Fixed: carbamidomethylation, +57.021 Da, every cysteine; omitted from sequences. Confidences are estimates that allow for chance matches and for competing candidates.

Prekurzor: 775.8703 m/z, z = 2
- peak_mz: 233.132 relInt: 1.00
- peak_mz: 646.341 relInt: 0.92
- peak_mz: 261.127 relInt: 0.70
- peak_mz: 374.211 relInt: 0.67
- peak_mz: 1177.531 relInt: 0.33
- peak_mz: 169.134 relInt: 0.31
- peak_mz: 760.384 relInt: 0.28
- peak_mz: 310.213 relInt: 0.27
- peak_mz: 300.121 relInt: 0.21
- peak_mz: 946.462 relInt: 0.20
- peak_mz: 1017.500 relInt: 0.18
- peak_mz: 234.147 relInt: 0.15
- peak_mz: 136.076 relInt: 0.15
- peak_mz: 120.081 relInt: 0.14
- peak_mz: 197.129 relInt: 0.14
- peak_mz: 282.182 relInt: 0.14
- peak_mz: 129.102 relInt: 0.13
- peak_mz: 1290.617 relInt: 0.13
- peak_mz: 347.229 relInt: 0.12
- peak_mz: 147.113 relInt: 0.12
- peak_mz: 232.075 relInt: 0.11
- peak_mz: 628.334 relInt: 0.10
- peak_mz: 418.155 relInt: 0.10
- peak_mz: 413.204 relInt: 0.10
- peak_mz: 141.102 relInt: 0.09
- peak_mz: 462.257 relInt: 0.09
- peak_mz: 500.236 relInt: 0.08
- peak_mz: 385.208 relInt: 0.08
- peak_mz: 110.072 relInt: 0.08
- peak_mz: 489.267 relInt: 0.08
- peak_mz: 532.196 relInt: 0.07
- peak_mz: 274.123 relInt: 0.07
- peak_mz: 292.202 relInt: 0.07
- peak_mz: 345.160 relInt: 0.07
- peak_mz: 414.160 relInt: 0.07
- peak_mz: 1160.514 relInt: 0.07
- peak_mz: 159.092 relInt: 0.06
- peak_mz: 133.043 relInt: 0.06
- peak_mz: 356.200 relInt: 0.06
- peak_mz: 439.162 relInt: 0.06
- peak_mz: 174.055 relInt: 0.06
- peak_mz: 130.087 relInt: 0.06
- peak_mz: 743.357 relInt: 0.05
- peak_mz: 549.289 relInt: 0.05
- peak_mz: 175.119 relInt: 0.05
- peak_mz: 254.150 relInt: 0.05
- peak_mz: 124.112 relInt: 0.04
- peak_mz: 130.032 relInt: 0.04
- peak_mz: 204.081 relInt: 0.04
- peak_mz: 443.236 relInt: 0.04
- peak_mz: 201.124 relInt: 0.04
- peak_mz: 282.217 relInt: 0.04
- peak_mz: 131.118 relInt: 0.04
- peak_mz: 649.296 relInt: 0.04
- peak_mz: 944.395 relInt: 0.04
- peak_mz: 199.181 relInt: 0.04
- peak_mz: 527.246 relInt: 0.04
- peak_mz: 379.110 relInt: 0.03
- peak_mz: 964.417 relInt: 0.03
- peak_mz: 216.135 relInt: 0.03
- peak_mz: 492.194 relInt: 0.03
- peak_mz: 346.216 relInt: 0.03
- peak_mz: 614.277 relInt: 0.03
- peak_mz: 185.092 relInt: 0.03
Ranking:
  M(ox)LICAWNPSDLSK [0.99]
Modifications: oxidation on M1; Elemental formula: C67H107N17O21S2; Monoisotopic mass: 1549.7269 Da; Cleavages seen: 11 of 12; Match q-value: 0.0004; Neutral mass: 1549.726 Da
Fragment ions:
129.10,y1-H2O
130.09,y1-NH3
133.04,immonium C(cam)
147.11,y1
159.09,immonium W
185.09,PS internal
197.13,b2-CH4SO
201.12,LS internal
204.08,CA-CO internal
216.14,y2-H2O
232.08,CA internal
233.13,a2
234.15,y2
261.13,b2
274.12,IC internal
300.12,PSD internal
310.21,b3-CH4SO
345.16,ICA internal
346.22,a3
347.23,y3
356.20,b3-H2O
374.21,b3
413.20,PSDL internal
414.16,NPSD internal
418.16,CAW internal
462.26,y4
500.24,PSDLS internal
532.20,CAWN internal
549.29,y5
628.33,y6-H2O
646.34,y6
743.36,y7-NH3
760.38,y7
946.46,y8
1017.50,y9
1160.51,y10-NH3
1177.53,y10
1290.62,y11

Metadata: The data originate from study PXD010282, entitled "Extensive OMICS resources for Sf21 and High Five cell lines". Species in the dataset: Spodoptera frugiperda and Trichoplusia ni. Recorded for this sample: strain: Sf21; material: cells; extract: tryptic peptides, high pH reversed-phase prefractionated; method: MaxQuant Andromeda peak list, HCD FTMS. Enzymatic digestion was performed using trypsin. Peaks come from MaxQuant's processed lists, in which most multiply charged fragments are given as 1+.